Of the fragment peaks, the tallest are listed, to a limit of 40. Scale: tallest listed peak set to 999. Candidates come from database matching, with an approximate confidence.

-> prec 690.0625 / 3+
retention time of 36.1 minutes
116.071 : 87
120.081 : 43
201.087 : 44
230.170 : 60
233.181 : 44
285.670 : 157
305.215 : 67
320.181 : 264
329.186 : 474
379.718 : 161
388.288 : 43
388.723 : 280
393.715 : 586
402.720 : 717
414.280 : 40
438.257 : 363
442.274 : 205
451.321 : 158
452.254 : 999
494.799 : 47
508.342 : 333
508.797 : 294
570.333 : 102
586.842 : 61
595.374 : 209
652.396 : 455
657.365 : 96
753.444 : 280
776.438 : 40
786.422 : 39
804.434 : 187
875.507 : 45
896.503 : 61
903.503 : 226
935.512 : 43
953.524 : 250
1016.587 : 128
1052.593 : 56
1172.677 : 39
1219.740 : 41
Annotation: Imm-F = 120.081 | int(GE[+14.0157]) = 201.087 | b2^2 = 285.670 | intact tag = 305.215 | b3-H2O^2 = 320.181 | b3^2 = 329.186 | b4-H2O^2 = 393.715 | b4^2 = 402.720 | a1 = 414.280 | b1 = 442.274 | y1 = 451.321 | b5^2 = 452.254 | y2 = 508.342 | b6^2 = 508.797 | b2 = 570.333 | b8^2 = 586.842 | y3 = 595.374 | y4 = 652.396 | b3 = 657.365 | y5 = 753.444 | a4 = 776.438 | b4-H2O = 786.422 | b4 = 804.434 | a5 = 875.507 | y6 = 896.503 | b5 = 903.503 | y7-H2O = 935.512 | y7 = 953.524 | b6 = 1016.587 | y8 = 1052.593 | b8 = 1172.677
Peptide: [+304.2071]-HQSFVLVGE[+14.0157]TGSGK[+304.2071] - probable, 90%
Modifications: a TMTpro tag on the N-terminus, methylation on E9 and a TMTpro tag on K14
Formula: C80[13C]14H152N20[15N]4O27
Mass error: +2.3 ppm
Explained intensity: 86%
Bond coverage: 13 of 13
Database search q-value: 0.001
Source protein: ATP-dependent RNA helicase DHX15 (DHX15, O43143)
Neutral mass: 2067.166 Da

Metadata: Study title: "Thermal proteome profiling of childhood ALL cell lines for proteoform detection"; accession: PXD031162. Sample origin: Homo sapiens. The sample: material: cells; health: childhood B cell precursor acute lymphoblastic leukemia; extract: soluble protein after heat treatment; fraction: 57. The enzyme used for digestion was trypsin. Fragmentation by HCD; spectra measured on Q Exactive HF.